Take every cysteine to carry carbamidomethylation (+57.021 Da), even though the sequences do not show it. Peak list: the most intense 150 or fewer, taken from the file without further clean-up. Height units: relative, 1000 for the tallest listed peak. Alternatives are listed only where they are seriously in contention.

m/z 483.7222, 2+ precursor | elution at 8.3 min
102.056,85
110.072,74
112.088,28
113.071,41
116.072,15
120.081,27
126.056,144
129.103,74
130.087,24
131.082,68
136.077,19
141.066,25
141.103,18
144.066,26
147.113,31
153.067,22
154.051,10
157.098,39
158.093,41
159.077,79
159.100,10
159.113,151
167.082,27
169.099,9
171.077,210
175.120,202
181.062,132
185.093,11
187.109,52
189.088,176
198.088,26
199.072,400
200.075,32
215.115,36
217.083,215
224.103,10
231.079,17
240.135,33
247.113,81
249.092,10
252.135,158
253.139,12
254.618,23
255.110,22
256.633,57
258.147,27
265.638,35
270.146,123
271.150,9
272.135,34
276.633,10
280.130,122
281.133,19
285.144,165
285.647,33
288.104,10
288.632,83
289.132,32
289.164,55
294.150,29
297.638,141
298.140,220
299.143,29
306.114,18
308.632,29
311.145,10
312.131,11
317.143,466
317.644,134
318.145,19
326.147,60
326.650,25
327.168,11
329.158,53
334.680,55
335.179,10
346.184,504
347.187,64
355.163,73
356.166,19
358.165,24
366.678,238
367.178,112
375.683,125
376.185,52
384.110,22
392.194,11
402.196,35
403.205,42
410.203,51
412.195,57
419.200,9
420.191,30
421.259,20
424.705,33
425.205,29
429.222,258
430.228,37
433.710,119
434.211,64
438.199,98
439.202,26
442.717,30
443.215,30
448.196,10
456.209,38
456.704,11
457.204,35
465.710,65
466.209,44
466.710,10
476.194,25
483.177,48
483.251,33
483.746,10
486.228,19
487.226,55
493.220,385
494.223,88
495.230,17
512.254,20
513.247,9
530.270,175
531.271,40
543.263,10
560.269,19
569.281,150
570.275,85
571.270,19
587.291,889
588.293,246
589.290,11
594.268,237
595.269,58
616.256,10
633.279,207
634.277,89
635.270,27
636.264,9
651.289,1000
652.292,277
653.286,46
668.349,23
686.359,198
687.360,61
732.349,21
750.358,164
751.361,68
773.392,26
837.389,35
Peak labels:
175.120: y1
289.164: y2
346.184: y3
493.220: y4
247.113: y4^2+
594.268: y5
297.638: y5^2+
651.289: y6
326.147: y6^2+
750.358: y7
375.683: y7^2+
837.389: y8
419.200: y8^2+
217.083: b2
158.093: y1-NH3
271.150: y2-H2O
272.135: y2-NH3
329.158: y3-NH3
429.222: y4-CH4SO
476.194: y4-NH3
215.115: y4-CH4SO^2+
530.270: y5-CH4SO
265.638: y5-CH4SO^2+
288.632: y5-H2O^2+
587.291: y6-CH4SO
633.279: y6-H2O
294.150: y6-CH4SO^2+
317.143: y6-H2O^2+
686.359: y7-CH4SO
732.349: y7-H2O
366.678: y7-H2O^2+
773.392: y8-CH4SO
199.072: b2-H2O
298.140: b3-H2O
355.163: b4-H2O
456.209: b5-H2O
102.056: a1
189.088: a2
129.103: VG-CO internal
131.082: GT-CO internal
141.066: GT-H2O internal
157.098: VG internal
159.077: GT internal
159.113: SV-CO internal
169.099: SV-H2O internal
187.109: SV internal
231.079: TM[+15.9949]-H2O internal
240.135: VGT-H2O internal
249.092: TM[+15.9949] internal
258.147: VGT internal
288.104: GTM[+15.9949]-H2O internal
306.114: GTM[+15.9949] internal
112.088: immonium R-NH3
200.075: b2-H2O isotope
289.132: y5-H2O^2+ isotope
299.143: b3-H2O isotope
317.644: y6-H2O^2+ isotope
318.145: y6-H2O^2+ 2nd isotope
326.650: y6^2+ isotope
347.187: y3 isotope
356.166: b4-H2O isotope
367.178: y7-H2O^2+ isotope
376.185: y7^2+ isotope
430.228: y4-CH4SO isotope
494.223: y4 isotope
495.230: y4 2nd isotope
531.271: y5-CH4SO isotope
588.293: y6-CH4SO isotope
595.269: y5 isotope
634.277: y6-H2O isotope
652.292: y6 isotope
687.360: y7-CH4SO isotope
751.361: y7 isotope
Rank 1: ESVGTM[+15.9949]GNR, probability 99%
Matched intensity: 74%
Cleavages seen: 8 of 8
Neutral mass: 965.430 Da

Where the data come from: Origin (species): Homo sapiens. Sample conditions: method: Q Exactive, LC-MS/MS. Fragmented using HCD.